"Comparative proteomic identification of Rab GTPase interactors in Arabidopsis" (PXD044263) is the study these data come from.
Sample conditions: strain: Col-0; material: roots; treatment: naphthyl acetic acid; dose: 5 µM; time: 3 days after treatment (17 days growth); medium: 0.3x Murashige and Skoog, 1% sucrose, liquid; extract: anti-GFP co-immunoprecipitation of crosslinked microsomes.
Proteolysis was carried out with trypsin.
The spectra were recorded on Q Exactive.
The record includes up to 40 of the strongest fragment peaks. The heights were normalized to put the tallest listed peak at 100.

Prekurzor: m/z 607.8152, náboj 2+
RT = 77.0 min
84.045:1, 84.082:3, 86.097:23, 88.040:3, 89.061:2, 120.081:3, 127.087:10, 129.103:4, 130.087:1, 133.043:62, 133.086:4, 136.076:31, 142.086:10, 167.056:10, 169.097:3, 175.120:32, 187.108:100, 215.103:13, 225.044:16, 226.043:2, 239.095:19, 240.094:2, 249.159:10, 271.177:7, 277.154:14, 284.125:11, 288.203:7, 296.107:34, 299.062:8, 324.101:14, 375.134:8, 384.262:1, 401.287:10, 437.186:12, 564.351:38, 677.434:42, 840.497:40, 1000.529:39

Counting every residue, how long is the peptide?
Residue count: 9.

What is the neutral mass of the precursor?
It comes to 1213.616 Da, via (m/z − 1.00728) × 2.

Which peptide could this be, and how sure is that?
DVC(cam)YLYLLR 99%

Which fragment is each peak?
86.097 = immonium L/I; 88.040 = a1; 133.043 = immonium C(cam); 136.076 = immonium Y; 175.120 = y1; 187.108 = a2; 215.103 = b2; 249.159 = int(YL-28); 271.177 = y2-17; 277.154 = int(YL); 288.203 = y2; 296.107 = int(C(cam)Y-28); 324.101 = int(C(cam)Y); 375.134 = b3; 384.262 = y3-17; 401.287 = y3; 437.186 = int(C(cam)YL); 564.351 = y4; 677.434 = y5; 840.497 = y6; 1000.529 = y7

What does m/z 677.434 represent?
For m/z 677.434, the assignment is y5: the last 5 residues (LYLLR), charge 1+.

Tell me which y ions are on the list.
y1, y2, y3, y4, y5, y6 and y7.

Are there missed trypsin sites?
There are none.